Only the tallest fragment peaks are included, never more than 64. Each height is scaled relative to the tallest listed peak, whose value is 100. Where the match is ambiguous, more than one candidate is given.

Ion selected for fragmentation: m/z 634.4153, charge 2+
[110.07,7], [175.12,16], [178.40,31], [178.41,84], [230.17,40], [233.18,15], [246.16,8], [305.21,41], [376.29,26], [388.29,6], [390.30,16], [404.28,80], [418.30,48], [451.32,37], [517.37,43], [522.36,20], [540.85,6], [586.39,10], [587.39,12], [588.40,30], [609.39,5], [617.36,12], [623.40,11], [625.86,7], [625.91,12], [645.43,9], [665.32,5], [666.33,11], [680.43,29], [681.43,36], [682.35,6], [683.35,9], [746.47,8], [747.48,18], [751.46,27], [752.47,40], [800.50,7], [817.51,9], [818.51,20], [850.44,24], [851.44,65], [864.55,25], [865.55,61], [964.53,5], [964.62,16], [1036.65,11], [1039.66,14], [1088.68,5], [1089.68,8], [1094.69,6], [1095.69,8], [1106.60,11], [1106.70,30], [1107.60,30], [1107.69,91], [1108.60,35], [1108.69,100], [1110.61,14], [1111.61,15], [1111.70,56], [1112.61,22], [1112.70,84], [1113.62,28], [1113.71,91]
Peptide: (+304.21)-VLAGTAK(+304.21)
Match confidence: 98%
Also possible: n/a
Modifications: a TMTpro tag on the N-terminus and a TMTpro tag on K7
Molecular formula: C45[13C]14H104N10[15N]4O15
Monoisotopic mass: 1266.8157 Da
Error: +0.3 ppm
Explained intensity: 23%
Protein match: Mitochondrial inner membrane m-AAA protease component paraplegin (SPG7, Q9UQ90)
Residues: 552-558
Fragment ions:
[110.07,7] "none", [175.12,16] "none", [178.40,31] "none", [178.41,84] "none", [230.17,40] "none", [233.18,15] "none", [246.16,8] "none", [305.21,41] "cleaved tag", [376.29,26] "a1", [388.29,6] "none", [390.30,16] "none", [404.28,80] "b1", [418.30,48] "none", [451.32,37] "y1", [517.37,43] "b2", [522.36,20] "y2", [540.85,6] "none", [586.39,10] "none", [587.39,12] "none", [588.40,30] "b3", [609.39,5] "none", [617.36,12] "none", [623.40,11] "y3", [625.86,7] "none", [625.91,12] "none", [645.43,9] "b4", [665.32,5] "none", [666.33,11] "none", [680.43,29] "y4", [681.43,36] "none", [682.35,6] "none", [683.35,9] "none", [746.47,8] "b5", [747.48,18] "none", [751.46,27] "y5", [752.47,40] "none", [800.50,7] "none", [817.51,9] "b6", [818.51,20] "none", [850.44,24] "none", [851.44,65] "none", [864.55,25] "y6", [865.55,61] "none", [964.53,5] "none", [964.62,16] "none", [1036.65,11] "none", [1039.66,14] "none", [1088.68,5] "none", [1089.68,8] "none", [1094.69,6] "none", [1095.69,8] "none", [1106.60,11] "none", [1106.70,30] "none", [1107.60,30] "none", [1107.69,91] "none", [1108.60,35] "none", [1108.69,100] "none", [1110.61,14] "none", [1111.61,15] "none", [1111.70,56] "none", [1112.61,22] "none", [1112.70,84] "none", [1113.62,28] "none", [1113.71,91] "none"

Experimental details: The sample was taken from Homo sapiens. Digestion protease: trypsin. Which instrument and fragmentation? Orbitrap Fusion Lumos and HCD.